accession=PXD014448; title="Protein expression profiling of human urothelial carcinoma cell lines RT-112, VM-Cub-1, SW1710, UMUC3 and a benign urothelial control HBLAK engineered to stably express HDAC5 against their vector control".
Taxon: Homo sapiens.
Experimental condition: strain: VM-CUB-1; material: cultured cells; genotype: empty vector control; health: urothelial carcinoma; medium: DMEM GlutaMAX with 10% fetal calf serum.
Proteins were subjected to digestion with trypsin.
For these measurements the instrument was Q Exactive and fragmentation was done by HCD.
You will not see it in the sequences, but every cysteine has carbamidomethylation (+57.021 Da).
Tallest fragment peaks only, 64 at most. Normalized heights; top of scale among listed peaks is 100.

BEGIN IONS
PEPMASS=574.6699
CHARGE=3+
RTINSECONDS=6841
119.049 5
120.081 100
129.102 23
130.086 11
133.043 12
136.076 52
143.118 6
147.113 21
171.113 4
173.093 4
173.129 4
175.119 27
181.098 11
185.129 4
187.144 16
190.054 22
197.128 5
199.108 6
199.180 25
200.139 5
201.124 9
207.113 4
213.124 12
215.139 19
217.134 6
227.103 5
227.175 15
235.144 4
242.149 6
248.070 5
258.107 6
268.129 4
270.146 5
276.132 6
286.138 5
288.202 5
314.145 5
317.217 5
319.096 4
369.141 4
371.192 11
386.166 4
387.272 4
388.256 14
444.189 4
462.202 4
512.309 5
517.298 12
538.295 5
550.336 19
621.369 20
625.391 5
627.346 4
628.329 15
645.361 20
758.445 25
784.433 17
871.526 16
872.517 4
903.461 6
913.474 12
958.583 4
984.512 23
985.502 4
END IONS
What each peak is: immonium Y at 136.076, y1 at 175.119, a2 at 199.180, b2 at 227.175, SPT-18 internal at 268.129, SPT internal at 286.138, y2 at 288.202, y3 at 387.272, b5 at 512.309, y4 at 550.336, y5 at 621.369, b6 at 625.391, y6 at 784.433, y7 at 913.474, y8 at 984.512
Plausible peptides:
* IISPTLLAEYAYVLR [99%]
Elemental formula: C82H132N18O22
Calculated mass: 1720.9764 Da
Precursor error: +6.7 ppm
Explained intensity: 31%
Bond coverage: 11 of 14
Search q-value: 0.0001
Neutral mass: 1720.988 Da
Order taken from the database: S3-T5
Probably co-isolated: ITSCIFQLLQEAGIK [z=3] - y1 at 147.113, b2 at 215.139, y3 at 317.217, y4 at 388.256, b4 at 462.202, y5 at 517.298, y6 at 645.361, y7 at 758.445, y8 at 871.526